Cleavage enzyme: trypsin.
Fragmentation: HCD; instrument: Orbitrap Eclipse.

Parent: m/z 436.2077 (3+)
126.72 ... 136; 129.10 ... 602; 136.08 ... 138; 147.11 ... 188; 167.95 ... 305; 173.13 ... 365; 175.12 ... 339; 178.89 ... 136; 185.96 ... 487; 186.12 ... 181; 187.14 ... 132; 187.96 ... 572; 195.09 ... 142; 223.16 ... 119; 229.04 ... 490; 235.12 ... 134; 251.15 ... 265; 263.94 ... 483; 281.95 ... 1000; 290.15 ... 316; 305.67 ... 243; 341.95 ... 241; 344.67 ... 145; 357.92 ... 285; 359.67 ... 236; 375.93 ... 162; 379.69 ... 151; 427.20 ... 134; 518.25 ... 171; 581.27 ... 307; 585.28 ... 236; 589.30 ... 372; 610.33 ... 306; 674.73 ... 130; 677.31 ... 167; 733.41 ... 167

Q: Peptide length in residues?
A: The peptide has 11 residues.

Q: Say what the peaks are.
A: 175.12 -> y1 +R, 290.15 -> y2 +D, 518.25 -> y4 +LD, 589.30 -> y5 +A, 585.28 -> y10++, 251.15 -> b2 +HL, 581.27 -> b5 +NSE, 359.67 -> b6++ +H, 223.16 -> a2

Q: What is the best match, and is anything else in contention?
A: HLNSEHALDDR
Confidence: firm, 99%

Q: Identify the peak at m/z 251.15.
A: The peak at m/z 251.15 belongs to b2, i.e. the first 2 residues (HL), charge 1+.